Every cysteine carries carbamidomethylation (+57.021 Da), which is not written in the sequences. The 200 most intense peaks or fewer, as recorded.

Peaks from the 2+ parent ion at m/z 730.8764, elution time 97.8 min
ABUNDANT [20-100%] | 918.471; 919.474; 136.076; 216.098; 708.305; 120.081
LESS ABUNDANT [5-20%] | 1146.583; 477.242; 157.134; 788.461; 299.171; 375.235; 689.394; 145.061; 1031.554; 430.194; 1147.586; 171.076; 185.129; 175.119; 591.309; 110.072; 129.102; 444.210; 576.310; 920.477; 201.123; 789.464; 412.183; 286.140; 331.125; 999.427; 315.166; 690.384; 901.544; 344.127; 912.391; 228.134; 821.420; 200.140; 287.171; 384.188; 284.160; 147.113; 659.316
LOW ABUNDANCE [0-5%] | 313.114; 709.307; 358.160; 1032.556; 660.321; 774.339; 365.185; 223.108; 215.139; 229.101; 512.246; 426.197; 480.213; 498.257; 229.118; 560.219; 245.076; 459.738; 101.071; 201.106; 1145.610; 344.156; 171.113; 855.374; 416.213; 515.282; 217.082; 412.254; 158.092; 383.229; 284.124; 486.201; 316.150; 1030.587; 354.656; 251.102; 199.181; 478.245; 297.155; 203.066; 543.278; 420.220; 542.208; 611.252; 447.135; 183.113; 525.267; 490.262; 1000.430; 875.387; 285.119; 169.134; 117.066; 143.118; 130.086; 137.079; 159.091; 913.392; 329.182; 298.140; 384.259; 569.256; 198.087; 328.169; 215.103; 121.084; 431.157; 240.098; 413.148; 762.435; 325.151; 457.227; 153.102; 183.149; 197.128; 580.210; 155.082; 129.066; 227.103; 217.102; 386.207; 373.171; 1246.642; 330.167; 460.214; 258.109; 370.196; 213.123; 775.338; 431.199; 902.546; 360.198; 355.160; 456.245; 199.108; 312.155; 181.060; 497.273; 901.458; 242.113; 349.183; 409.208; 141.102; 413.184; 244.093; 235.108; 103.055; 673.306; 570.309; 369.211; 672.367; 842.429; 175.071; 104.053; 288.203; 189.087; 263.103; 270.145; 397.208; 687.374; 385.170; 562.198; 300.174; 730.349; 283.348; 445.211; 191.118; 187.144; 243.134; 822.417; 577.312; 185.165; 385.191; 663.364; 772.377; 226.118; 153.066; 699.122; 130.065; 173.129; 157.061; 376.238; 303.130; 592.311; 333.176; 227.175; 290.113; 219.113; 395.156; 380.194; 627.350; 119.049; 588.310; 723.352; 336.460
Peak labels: y1 +R (175.119); y2 +I (288.203); y3 +S (375.235); y4 +D (490.262); y5 +T (591.309); y6 +V (690.384); y7 +M (821.420); y8 +P (918.471); y8 2+ (459.738); y9 +L (1031.554); y10 +D (1146.583); b2 +SG (145.061); b3 +A (216.098); b4 +V (315.166); b5 +D (430.194); b6 +L (543.278); y1-NH3 (158.092); y6-H2O (672.367); b3-H2O (198.087); b4-H2O (297.155); b5-H2O (412.183); b6-H2O (525.267); a2 (117.066); a4 (287.171); a6 (515.282); int. GAV (228.134); int. AVD (286.140); int. VTD-H2O (298.140); int. VTD (316.150); int. PMV (328.169); imm M (104.053); b3 isotope (217.102); y3 isotope (376.238); b5-H2O isotope (413.184); b5 isotope (431.199); y5 isotope (592.311); y7 isotope (822.417); y8 isotope (919.474); y8 2nd isotope (920.477); y9 isotope (1032.556); y10 isotope (1147.586)
Peptide: SGAVDLPMVTDSIR
Confidence: 99%
Lower-ranked matches: none found
Modifications: none
Chemical formula: C61H105N17O22S
Precursor error: +2.9 ppm
Intensity explained: 39%
Bonds covered: 12 of 13
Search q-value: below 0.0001
Species: Dicentrarchus labrax
Measured neutral mass: 1459.738 Da
Order not fixed by the main ion series: S1-G2

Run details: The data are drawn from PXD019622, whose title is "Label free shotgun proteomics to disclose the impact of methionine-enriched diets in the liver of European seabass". This one is from Dicentrarchus labrax. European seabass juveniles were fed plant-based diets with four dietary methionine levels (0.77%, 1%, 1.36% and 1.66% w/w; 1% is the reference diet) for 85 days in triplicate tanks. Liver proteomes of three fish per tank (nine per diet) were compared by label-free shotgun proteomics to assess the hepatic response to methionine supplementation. Experimental condition: material: liver; time: 85 days of feeding. Digestion of the proteins employed trypsin. The spectra were recorded on Q Exactive.